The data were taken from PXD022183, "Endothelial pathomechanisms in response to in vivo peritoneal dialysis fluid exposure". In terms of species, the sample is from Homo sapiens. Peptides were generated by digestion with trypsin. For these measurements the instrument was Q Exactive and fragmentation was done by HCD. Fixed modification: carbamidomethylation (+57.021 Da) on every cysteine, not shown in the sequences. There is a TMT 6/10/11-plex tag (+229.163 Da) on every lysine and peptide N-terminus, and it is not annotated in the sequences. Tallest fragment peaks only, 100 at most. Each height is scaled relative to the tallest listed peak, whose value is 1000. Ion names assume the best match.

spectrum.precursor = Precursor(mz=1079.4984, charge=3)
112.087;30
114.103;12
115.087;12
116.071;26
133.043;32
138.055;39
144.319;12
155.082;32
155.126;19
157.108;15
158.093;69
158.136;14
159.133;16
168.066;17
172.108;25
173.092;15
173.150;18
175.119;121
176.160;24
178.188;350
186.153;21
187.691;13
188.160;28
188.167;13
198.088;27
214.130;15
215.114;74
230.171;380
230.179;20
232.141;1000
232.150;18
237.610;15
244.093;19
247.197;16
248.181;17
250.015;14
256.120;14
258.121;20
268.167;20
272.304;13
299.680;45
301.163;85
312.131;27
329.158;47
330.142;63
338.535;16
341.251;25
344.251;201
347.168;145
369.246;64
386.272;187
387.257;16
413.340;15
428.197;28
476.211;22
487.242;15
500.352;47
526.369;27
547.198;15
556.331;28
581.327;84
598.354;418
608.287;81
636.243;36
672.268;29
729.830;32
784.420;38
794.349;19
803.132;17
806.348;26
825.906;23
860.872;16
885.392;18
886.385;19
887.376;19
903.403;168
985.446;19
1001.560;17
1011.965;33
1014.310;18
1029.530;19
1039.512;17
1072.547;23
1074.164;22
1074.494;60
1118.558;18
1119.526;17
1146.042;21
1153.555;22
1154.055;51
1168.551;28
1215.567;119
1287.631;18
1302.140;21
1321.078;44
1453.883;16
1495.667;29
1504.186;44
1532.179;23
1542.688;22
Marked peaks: y1+ +R = 175.119; y2+ +G = 232.141; y3+ +N[Deamidated] = 347.168; y4+ +E = 476.211; y5+ +C = 636.243; y7+ +GI = 806.348; y8+ +P = 903.403; b1+ +R = 386.272; b3+ +PD = 598.354; b3++ = 299.680; b5+ +GE = 784.420; b9+ = 1215.567; b9++ = 608.287; b11++ +EN = 729.830; b12++ +E = 794.349; y1-H2O+ = 157.108; y1-NH3+ = 158.093; y2-H2O+ = 214.130; y2-NH3+ = 215.114; y3-H2O+ = 329.158; y3-NH3+ = 330.142; y8-H2O+ = 885.392; b3-NH3+ = 581.327; int. PG = 155.082; int. EN = 244.093; int. PGI = 268.167; int. PGIC = 428.197; int. PGICEN[Deamidated] = 672.268; immonium R-NH3 = 112.087; immonium C(cam) = 133.043; tag ion = 230.171
ID: RPDGEGCVDENECQTKPGICEN[Deamidated]GR
Chance of being right: 0.99
Other contenders: nothing close
Mods: deamidation on N22 | Molecular formula: C123[13C]8H212N38[15N]2O49S3 | Cleavages seen: 13 of 23 | Protein: Fibrillin-1 (FBN1, P35555) | Species: Homo sapiens | Precursor neutral mass: 3235.473 Da | Order not shown by the fragments: P2-D3, G4-E5, G6-D9, E10-N11, C13-K16, G18-I19